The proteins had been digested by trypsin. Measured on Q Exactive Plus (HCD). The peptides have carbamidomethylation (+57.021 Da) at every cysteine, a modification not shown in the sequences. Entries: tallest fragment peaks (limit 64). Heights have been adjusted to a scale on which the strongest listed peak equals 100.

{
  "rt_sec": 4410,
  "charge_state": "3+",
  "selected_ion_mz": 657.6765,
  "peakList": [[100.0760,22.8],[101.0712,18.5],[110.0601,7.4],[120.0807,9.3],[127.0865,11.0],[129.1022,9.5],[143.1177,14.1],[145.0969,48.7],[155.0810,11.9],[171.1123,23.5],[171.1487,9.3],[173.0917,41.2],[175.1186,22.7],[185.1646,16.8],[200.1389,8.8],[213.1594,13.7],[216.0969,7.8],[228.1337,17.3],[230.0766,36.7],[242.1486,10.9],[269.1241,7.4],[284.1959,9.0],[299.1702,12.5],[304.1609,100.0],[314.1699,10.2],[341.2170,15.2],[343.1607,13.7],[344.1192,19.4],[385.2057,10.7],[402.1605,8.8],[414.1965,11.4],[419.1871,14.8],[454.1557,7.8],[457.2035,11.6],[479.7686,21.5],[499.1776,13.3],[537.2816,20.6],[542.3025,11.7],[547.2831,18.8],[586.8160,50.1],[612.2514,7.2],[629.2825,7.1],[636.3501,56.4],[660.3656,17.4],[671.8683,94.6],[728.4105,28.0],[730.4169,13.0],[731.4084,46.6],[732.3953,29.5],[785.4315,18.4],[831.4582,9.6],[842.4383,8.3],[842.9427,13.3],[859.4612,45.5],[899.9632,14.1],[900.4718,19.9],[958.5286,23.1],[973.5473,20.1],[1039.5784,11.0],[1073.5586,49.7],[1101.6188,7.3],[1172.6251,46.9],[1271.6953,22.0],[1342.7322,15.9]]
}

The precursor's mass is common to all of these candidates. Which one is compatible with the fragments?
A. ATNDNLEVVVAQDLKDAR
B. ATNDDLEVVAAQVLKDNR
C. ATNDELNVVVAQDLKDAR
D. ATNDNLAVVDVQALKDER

Answer: D

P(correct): 0.99
Annotation:
101.0712: imm. Q
143.1177: internal-AV-CO
145.0969: a2
155.0810: b2-H2O
171.1123: internal-AV
173.0917: b2
175.1186: y1
200.1389: internal-NL-CO
216.0969: internal-TN
228.1337: internal-NL
230.0766: internal-ND
269.1241: b3-H2O
284.1959: internal-LAV
299.1702: internal-NLA
304.1609: y2
314.1699: internal-VVD
343.1607: internal-DNL
344.1192: internal-NDN
385.2057: internal-AVVD
402.1605: b4
414.1965: internal-DNLA
419.1871: y3
457.2035: internal-NDNL
479.7686: y8++
499.1776: b5-NH3
537.2816: y9++
547.2831: y4
586.8160: y10++
629.2825: b6
636.3501: y11++
660.3656: y5
671.8683: y12++
728.4105: y13++
731.4084: y6
785.4315: y14++
842.4383: y7-NH3
842.9427: y15++
859.4612: y7
899.9632: y16++
900.4718: y16++ M+1
958.5286: y8
1073.5586: y9
1172.6251: y10
1271.6953: y11
1342.7322: y12